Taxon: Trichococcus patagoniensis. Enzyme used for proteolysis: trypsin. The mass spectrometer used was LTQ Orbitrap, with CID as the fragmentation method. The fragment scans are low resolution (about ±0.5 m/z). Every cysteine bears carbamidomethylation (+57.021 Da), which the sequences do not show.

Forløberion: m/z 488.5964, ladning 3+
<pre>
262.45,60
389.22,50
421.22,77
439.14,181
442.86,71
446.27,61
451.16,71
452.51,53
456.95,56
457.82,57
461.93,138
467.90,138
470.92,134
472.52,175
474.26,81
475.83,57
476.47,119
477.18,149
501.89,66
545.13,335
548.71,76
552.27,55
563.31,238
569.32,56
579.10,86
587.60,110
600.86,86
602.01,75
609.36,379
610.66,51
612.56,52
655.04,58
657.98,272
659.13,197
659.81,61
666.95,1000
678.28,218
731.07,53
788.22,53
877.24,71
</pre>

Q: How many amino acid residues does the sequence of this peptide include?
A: The peptide is 13 residues long.

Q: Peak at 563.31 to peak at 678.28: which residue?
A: The difference is 114.97, which corresponds to aspartate (D), residue mass 115.03.

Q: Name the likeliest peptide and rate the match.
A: MDKVIAKDTTVDK
Match confidence: 99%
Alternatives: nothing close

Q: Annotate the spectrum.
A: 563.31: y5, 678.28: y6, 439.14: y8^2, 545.13: y10^2, 609.36: y11^2, 666.95: y12^2, 474.26: b4, 451.16: b8^2, 501.89: b9^2, 552.27: b10^2, 569.32: b5-H2O

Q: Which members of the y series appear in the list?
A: y5, y6, y8, y10, y11 and y12.